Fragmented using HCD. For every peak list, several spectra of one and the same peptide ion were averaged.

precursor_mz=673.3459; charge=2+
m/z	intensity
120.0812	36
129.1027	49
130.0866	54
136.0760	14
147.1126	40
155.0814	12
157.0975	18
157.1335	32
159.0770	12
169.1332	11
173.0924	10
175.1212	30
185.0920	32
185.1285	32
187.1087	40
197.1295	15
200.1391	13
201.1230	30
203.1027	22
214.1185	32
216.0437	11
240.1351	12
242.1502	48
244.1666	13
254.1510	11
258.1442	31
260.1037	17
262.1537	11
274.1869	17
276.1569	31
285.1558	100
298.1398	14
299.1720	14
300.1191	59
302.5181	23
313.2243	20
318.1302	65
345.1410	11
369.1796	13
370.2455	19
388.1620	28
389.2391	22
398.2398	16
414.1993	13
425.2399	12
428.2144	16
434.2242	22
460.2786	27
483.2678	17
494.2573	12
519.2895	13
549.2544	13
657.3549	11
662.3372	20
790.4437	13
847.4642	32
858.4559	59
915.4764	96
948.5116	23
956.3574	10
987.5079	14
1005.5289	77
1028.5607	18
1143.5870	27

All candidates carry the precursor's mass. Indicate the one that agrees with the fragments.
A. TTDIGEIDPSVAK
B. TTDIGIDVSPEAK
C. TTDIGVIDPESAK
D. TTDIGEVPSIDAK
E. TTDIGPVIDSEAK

Option: E; peptide: TTDIGPVIDSEAK. Match counts for b and y ions: 7 for A, 7 for B, 8 for C, 7 for D and 10 for E.

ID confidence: near certain, 99%
Annotated peaks: 147.1126 y1 | 434.2242 y4 | 549.2544 y5 | 662.3372 y6 | 858.4559 y8 | 915.4764 y9 | 1028.5607 y10 | 1143.5870 y11 | 203.1027 b2 | 318.1302 b3 | 129.1027 y1-H2O | 130.0866 y1-NH3 | 200.1391 y2-H2O | 201.1230 y2-NH3 | 185.0920 b2-H2O | 300.1191 b3-H2O | 254.1510 int(GPV) | 425.2399 int(PVID)